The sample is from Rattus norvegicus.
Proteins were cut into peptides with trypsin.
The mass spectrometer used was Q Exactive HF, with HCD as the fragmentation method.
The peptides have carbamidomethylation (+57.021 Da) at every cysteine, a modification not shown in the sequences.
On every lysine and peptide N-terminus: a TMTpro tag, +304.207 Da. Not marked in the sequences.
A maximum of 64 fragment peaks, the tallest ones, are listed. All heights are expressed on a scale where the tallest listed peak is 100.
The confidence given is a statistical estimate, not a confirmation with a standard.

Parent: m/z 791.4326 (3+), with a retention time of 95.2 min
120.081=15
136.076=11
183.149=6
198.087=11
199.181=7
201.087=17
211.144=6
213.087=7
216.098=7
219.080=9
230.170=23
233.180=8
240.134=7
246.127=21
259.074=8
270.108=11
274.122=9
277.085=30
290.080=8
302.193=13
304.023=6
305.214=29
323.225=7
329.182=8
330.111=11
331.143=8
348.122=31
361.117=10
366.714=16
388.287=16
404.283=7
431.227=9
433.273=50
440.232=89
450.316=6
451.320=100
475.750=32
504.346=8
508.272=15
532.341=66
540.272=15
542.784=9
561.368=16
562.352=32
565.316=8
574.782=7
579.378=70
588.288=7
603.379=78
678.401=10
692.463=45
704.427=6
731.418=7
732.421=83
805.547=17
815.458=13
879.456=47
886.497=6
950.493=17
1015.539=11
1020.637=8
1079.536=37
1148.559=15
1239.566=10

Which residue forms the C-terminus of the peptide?
Residue: lysine (K).

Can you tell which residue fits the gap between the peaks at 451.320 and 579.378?
Delta = 128.058; match: glutamine (Q) (residue mass 128.059).

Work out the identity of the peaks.
y1 = 451.320 | b4 = 732.421 | b3 = 603.379 | y2 = 579.378 | b2 = 532.341 | b1 = 433.273 | b5 = 879.456 | y3 = 692.463 | b7 = 1079.536 | y2-NH3 = 562.352 | int(AEM(ox)) = 348.122 | int(EM(ox)) = 277.085 | intact tag = 305.214 | int(CI-CO) = 246.127 | y4 = 805.547 | b6 = 950.493 | int(AE) = 201.087 | y2-H2O = 561.368 | b5-CH4SO = 815.458 | int(AEM(ox)-H2O) = 330.111 | int(GSA-H2O) = 198.087 | b7-CH4SO = 1015.539 | b8 = 1239.566 | int(AEC) = 361.117 | int(CI) = 274.122 | int(M(ox)A) = 219.080 | y7 = 1020.637 | a2 = 504.346 | int(EM(ox)-H2O) = 259.074 | int(CIG) = 331.143 | int(EC) = 290.080 | int(IGSA) = 329.182 | int(GSA) = 216.098 | a4 = 704.427 | b6-CH4SO = 886.497

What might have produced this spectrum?
- QVAEM(ox)AECIGSALIQK | 99%

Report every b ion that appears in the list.
b1, b2, b3, b4, b5, b6, b7 and b8.